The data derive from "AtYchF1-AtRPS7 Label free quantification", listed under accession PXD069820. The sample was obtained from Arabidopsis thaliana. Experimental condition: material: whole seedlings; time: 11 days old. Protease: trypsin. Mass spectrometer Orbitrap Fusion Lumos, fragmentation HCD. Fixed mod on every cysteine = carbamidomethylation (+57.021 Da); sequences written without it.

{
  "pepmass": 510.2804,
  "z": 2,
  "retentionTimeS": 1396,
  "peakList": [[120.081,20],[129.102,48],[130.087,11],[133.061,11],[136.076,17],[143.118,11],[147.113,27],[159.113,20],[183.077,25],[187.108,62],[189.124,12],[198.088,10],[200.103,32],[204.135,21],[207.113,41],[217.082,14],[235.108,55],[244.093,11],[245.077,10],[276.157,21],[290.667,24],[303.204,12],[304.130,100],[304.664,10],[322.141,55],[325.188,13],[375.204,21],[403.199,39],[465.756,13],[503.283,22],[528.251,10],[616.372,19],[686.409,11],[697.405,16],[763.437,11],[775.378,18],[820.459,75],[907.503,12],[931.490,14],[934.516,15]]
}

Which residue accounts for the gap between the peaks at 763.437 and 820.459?
The difference is 57.022, which corresponds to glycine (G), residue mass 57.021.

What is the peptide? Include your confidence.
- AQGFIAEGVK (firm)

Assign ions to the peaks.
147.113: y1
303.204: y3
503.283: y5
616.372: y6
763.437: y7
820.459: y8
200.103: b2
129.102: y1-H2O
130.087: y1-NH3
931.490: y9-NH3
465.756: y9-H2O²⁺
183.077: b2-NH3
120.081: Imm-F

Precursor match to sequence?
The mass error is +1.5 ppm, as the calculated m/z is 510.2796.

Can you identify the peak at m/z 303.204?
Peak at m/z 303.204, assigned y3: the last 3 residues (GVK), charge 1+.

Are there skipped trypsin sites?
No site was missed.